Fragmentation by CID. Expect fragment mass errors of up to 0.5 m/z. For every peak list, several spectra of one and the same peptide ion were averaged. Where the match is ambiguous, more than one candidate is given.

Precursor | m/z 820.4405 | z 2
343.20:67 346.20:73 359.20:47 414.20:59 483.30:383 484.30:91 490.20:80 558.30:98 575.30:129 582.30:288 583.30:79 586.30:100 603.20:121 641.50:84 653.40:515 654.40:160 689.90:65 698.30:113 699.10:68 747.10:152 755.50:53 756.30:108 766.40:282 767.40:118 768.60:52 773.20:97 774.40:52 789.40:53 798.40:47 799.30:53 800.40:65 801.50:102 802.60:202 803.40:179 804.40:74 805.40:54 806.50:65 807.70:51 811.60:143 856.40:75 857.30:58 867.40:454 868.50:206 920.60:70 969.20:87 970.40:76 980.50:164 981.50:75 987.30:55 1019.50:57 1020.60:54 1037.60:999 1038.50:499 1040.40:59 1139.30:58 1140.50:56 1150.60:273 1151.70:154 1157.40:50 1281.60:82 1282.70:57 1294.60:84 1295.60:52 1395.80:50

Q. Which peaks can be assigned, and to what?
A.
  346.20 y3
  359.20 b3
  483.30 y4
  484.30 y4 isotope
  490.20 b4
  575.30 a5
  582.30 y5
  583.30 y5 isotope
  586.30 b5-NH3
  603.20 b5
  641.50 y12^2+
  653.40 y6
  654.40 y6 isotope
  698.30 y13^2+
  747.10 y14^2+
  756.30 b7-NH3
  766.40 y7
  767.40 y7 isotope
  811.60 precursor-H2O^2+
  856.40 b8-H2O
  867.40 y8
  868.50 y8 isotope
  980.50 y9
  981.50 y9 isotope
  1019.50 y10-H2O
  1037.60 y10
  1038.50 y10 isotope
  1150.60 y11
  1151.70 y11 isotope
  1281.60 y12
  1282.70 y12 isotope
  1294.60 b12
  1295.60 b12 isotope
  1395.80 y13

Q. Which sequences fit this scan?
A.
1. FPNMIGLTIAVHNGR (prob. 99%)

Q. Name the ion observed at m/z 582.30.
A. The peak at m/z 582.30 belongs to y5, i.e. the last 5 residues (VHNGR), charge 1+.

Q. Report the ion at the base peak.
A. The peak at m/z 1037.60 comes from y10, that is, the last 10 residues (GLTIAVHNGR), charge 1+.

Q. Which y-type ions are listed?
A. y3, y4, y5, y6, y7, y8, y9, y10, y11, y12, y13 and y14.